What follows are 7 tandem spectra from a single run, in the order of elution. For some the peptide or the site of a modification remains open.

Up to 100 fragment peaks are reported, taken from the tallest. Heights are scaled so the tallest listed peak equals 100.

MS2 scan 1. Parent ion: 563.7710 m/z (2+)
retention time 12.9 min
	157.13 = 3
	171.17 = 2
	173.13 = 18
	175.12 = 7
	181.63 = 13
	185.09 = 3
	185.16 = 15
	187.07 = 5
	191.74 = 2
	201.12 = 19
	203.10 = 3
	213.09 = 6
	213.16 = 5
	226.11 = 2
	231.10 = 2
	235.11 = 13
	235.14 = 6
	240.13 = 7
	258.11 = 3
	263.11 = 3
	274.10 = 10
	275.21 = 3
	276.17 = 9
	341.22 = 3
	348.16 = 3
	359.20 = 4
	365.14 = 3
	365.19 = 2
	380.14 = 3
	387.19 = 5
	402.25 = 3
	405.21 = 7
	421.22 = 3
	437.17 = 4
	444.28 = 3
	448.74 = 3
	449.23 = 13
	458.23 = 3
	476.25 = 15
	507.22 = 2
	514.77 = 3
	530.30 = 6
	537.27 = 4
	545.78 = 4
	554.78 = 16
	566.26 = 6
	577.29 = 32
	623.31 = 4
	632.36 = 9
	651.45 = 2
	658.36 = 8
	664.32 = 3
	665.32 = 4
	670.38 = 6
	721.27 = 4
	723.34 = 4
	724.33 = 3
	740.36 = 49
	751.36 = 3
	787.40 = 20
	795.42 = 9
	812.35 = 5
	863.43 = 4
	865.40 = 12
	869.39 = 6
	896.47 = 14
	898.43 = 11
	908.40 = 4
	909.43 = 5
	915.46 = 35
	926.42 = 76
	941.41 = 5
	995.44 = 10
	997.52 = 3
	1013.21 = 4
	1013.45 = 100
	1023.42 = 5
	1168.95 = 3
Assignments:
175.12  y1 +R
276.17  y2 +T
405.21  y3 +E
476.25  y4 +A
577.29  y5 +T
740.36  y6 +Y
926.42  y8 +GE
1013.45  y9 +S
201.12  b2 +IS
387.19  b4 +GE
458.23  y4-18
995.44  y9-18
240.13  b3-18
173.13  a2
187.07  GE internal
203.10  ET-28 internal
213.09  ET-18 internal
231.10  ET internal
274.10  SGE internal
437.17  SGEY internal
Peptide candidates:
1. ISGEYTAETR [very strong, 99%]
Formula: C47H75N13O19; Precursor error: -2.5 ppm; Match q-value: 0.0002; Organism: Saccharomyces cerevisiae; Measured neutral mass: 1125.527 Da

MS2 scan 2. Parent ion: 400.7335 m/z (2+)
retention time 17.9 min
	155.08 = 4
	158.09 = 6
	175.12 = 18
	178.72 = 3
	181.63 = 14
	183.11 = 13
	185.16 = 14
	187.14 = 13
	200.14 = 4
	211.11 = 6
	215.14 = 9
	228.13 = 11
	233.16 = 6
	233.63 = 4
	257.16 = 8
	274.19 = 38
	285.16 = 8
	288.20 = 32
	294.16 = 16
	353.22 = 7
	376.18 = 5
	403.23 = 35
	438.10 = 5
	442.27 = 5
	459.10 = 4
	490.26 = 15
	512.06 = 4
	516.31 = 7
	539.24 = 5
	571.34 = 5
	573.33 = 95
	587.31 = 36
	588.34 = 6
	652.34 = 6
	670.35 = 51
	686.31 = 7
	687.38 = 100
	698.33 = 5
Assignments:
175.12  y1 +R
274.19  y2 +V
403.23  y3 +E
516.31  y4 +I
573.33  y5 +G
687.38  y6 +N
228.13  b2 +IN
285.16  b3 +G
158.09  y1-17
670.35  y6-17
211.11  b2-17
200.14  a2
257.16  a3
Peptide candidates:
1. INGIEVR [very strong, 99%]
Formula: C34H61N11O11; Precursor error: -3.4 ppm; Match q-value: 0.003; Organism: Saccharomyces cerevisiae; Measured neutral mass: 799.452 Da

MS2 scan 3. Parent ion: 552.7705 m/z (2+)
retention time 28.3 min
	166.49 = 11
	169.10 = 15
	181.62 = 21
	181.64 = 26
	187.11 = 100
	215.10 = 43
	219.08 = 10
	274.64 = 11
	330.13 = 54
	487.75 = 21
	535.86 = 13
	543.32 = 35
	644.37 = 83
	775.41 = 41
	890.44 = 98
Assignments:
543.32  y5
644.37  y6 +T
775.41  y7 +M
890.44  y8 +D
215.10  b2 +DV
330.13  b3 +D
187.11  a2
169.10  PA internal
Peptide candidates:
1. DVDMTSPAIR [strong, 90%]
Formula: C45H77N13O17S; Precursor error: -1.5 ppm; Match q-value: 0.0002; Organism: Saccharomyces cerevisiae; Measured neutral mass: 1103.526 Da

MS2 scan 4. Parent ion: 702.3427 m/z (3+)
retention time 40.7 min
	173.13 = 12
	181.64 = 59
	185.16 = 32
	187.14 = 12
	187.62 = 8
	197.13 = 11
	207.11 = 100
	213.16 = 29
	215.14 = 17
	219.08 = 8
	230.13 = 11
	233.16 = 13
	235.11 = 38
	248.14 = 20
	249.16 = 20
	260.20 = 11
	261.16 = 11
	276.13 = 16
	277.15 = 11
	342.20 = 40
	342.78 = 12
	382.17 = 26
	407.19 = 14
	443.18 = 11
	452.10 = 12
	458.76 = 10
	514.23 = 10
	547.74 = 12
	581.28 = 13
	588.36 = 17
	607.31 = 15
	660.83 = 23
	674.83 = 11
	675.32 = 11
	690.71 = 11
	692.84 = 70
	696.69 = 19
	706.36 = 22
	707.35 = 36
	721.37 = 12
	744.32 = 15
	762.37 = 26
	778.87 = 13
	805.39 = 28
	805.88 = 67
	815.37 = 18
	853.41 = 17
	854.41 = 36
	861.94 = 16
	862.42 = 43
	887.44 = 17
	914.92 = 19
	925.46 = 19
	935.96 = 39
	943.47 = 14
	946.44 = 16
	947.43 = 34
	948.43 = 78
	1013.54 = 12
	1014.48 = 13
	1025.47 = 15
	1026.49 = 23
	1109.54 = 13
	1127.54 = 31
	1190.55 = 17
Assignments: -
Peptide candidates: unknown
Measured neutral mass: 2104.006 Da

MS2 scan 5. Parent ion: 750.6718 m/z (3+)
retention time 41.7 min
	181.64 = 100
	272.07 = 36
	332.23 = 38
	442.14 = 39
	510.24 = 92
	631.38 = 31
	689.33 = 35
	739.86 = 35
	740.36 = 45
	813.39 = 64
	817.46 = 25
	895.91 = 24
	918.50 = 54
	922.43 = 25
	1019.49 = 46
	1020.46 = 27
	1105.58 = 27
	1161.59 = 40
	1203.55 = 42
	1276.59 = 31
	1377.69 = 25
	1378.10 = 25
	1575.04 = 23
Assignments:
332.23  y2 +K[Carbamidomethyl]K
631.38  y5 +AEV
817.46  y6 +W
918.50  y7 +T
1161.59  y10 +GGE
689.33  y12(2+) +TD
739.86  y13(2+) +T
813.39  y14(2+) +F
272.07  b2-18
740.36  y13(2+)+i
Peptide candidates:
1. EC[Carbamidomethyl]STFFTTDGGETWAEVK[Carbamidomethyl]K [very weak, 35%]
2. anything else [moderate, 65%]
Measured neutral mass: 2248.994 Da

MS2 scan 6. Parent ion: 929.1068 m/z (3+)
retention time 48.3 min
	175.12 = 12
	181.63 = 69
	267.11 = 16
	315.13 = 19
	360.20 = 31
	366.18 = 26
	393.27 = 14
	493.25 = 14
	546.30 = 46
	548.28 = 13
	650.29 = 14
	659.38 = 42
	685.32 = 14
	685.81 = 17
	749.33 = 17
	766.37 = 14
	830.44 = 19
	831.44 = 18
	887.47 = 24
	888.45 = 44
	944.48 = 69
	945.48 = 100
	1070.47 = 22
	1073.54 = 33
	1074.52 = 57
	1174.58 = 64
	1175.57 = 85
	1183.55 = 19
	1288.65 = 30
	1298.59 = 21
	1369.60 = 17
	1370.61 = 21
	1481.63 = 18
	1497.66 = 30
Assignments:
175.12  y1 +R
360.20  y3 +GQ
546.30  y5 +SV
659.38  y6 +L
831.44  y8 +GN[Deamidated]
888.45  y9 +G
945.48  y10 +G
1074.52  y11 +E
1175.57  y12 +T
1288.65  y13 +L
267.11  b2 +EH
366.18  b3 +V
1070.47  b10
1183.55  b11 +L
1298.59  b12 +D
1369.60  b13 +A
1497.66  b14 +Q
749.33  b14(2+)
548.28  b5-18
766.37  b7-18
315.13  DAQ internal
1370.61  b13+i
Peptide candidates:
1. EHVLSMSNDGLDAQLTEGGGN[Deamidated]LSVGQR [strong, 90%]
Formula: C113H185N35O45S; Precursor error: +0.0 ppm; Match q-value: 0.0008; Organism: Saccharomyces cerevisiae; Measured neutral mass: 2784.299 Da

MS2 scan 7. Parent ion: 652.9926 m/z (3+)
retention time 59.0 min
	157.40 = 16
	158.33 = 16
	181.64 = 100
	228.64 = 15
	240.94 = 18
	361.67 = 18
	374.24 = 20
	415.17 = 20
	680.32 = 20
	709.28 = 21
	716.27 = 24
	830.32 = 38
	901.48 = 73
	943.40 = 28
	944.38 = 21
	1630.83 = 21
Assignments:
374.24  y3 +NLK
901.48  y7
716.27  b7
830.32  b8 +N
943.40  b9 +L
Peptide candidates:
1. PASTDEDNLLNWNLNLK [strong, 90%]
Formula: C85H133N23O30; Precursor error: -1.5 ppm; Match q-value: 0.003; Organism: Saccharomyces cerevisiae; Measured neutral mass: 1955.956 Da

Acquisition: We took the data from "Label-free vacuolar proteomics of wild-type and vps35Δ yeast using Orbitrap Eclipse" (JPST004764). Origin (species): Saccharomyces cerevisiae. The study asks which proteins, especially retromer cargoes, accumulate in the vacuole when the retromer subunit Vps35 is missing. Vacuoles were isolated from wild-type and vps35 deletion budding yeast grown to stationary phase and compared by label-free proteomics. Experimental condition: strain: BY4741; material: isolated vacuoles; genotype: vps35 deletion; time: stationary phase. The digest was prepared with trypsin. Setup: Orbitrap Eclipse, HCD.